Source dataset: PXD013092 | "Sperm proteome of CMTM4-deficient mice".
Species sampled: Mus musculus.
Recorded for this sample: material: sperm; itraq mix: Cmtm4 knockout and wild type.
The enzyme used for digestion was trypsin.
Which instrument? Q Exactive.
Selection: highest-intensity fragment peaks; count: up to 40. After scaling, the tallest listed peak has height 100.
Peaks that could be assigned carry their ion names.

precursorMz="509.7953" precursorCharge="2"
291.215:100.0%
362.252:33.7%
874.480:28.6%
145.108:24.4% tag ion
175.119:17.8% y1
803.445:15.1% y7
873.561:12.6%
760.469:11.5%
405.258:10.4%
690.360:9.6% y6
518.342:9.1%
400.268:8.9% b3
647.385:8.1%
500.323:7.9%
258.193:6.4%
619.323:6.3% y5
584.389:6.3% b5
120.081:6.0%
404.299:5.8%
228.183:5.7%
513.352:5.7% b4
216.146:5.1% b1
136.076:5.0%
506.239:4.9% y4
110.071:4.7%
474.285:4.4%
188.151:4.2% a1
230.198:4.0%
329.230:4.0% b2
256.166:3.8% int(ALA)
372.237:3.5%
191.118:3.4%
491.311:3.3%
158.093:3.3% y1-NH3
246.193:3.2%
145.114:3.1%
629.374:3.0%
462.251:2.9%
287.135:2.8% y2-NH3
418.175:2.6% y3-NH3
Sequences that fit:
* (itraq4)-ALALAMER [99%]
Modifications: an iTRAQ 4-plex tag on the N-terminus
Calculated mass: 1017.5763 Da
Precursor error: -0.2 ppm
Share of listed intensity explained: 30%
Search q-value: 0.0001
Source protein: Proteasome subunit beta type-6 (Psmb6, Q60692)
Location: 192-199
Specificity: one end was not made by the enzyme
Residues the ladder does not order: M6-E7